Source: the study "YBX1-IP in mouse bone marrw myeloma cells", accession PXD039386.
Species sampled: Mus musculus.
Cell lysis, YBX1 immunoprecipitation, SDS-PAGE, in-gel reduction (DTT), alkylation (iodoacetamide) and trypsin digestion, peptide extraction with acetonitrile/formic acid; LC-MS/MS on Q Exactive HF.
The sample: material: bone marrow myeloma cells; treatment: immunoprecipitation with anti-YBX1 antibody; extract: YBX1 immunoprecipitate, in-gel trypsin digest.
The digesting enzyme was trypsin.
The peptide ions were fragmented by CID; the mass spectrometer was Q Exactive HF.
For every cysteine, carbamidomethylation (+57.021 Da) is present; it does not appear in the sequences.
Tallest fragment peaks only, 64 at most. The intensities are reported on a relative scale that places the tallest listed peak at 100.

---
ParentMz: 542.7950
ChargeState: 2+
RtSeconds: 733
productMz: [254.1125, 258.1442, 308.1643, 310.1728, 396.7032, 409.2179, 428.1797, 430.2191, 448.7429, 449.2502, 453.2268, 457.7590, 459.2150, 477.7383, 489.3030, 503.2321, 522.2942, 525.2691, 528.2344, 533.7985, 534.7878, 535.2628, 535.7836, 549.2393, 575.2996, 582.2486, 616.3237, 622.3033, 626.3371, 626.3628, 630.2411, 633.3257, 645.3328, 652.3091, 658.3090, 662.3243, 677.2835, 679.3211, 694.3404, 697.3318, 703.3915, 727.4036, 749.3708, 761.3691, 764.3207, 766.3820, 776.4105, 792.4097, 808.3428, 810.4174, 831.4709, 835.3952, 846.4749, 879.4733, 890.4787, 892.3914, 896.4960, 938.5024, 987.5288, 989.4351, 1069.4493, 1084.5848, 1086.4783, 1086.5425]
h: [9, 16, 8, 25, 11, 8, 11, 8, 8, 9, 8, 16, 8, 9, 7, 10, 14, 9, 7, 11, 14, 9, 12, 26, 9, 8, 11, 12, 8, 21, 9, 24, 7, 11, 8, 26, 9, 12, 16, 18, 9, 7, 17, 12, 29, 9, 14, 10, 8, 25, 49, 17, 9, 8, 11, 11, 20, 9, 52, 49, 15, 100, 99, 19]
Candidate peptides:
1. PPYTHTIQK | 0.99
Monoisotopic mass: 1083.5713 Da
Precursor error: +3.8 ppm
Explained intensity: 27%
From protein: Epidermal growth factor receptor kinase substrate 8 (Eps8, Q08509)
Species: Mus musculus
Matched peaks:
258.1442  y2-NH3
396.7032  b7-H2O^2
489.3030  y4
626.3628  y5
679.3211  b6-H2O
697.3318  b6
727.4036  y6
792.4097  b7-H2O
810.4174  b7
890.4787  y7
987.5288  y8
1084.5848  parent